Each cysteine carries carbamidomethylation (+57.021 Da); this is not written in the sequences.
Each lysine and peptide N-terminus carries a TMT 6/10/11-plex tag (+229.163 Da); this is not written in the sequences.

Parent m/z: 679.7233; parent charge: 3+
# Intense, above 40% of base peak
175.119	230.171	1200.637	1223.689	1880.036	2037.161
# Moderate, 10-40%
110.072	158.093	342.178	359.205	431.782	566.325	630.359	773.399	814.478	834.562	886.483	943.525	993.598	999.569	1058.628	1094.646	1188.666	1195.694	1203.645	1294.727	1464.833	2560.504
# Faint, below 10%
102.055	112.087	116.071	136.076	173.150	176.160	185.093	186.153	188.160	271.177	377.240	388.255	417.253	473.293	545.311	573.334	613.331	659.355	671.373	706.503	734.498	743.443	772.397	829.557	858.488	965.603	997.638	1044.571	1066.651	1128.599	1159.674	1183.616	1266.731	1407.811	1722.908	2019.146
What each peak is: y1 +R (175.12) | y5 (573.33) | y6 +G (630.36) | y7 +I (743.44) | y8 +A (814.48) | y9 +E (943.53) | y10 +T (1044.57) | b1 +F (377.24) | b2 +K (734.50) | b3(2+) +Q (431.78) | b4 +M (993.60) | b5 +T (1094.65) | b6 +E (1223.69) | b7 +A (1294.73) | b8 +I (1407.81) | b9 +G (1464.83) | y1-NH3 (158.09) | y2-NH3 (271.18) | y6-NH3 (613.33) | a2 (706.50) | a3 (834.56) | a4 (965.60) | a5 (1066.65) | a6 (1195.69) | a7 (1266.73) | parent (2037.16) | imm. E (102.06) | imm. R-NH3 (112.09) | tag ion (230.17)
Likeliest peptide: FKQMTEAIGPSTIR [99%]
PTMs: only the fixed ones
Formula: C85[13C]8H155N21[15N]2O25S
Calculated monoisotopic mass: 2036.1494 Da
Share of listed intensity explained: 54%
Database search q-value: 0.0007
Protein: Major vault protein (MVP, Q14764)
Protein positions: 795-808
Order not shown by the fragments: P10-I13

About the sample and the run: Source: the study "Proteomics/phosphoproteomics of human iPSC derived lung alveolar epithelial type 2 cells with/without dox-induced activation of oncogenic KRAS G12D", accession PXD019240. Species sampled: Homo sapiens. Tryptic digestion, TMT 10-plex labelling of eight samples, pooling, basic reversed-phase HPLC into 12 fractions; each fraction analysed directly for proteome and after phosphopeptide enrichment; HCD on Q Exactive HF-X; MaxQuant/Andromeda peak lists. Sample details: strain: iPSC line with NKX2-1 GFP and SFTPC tdTomato reporters; material: iPSC-derived alveolar epithelial type 2 cells; genotype: doxycycline-inducible KRAS G12D in AAVS1; extract: whole proteome; tmt mix: doxycycline vs vehicle. Digestion was done with trypsin. Recorded on Q Exactive HF-X. Where isotope peaks gave a fragment's charge, it was converted to its singly charged m/z.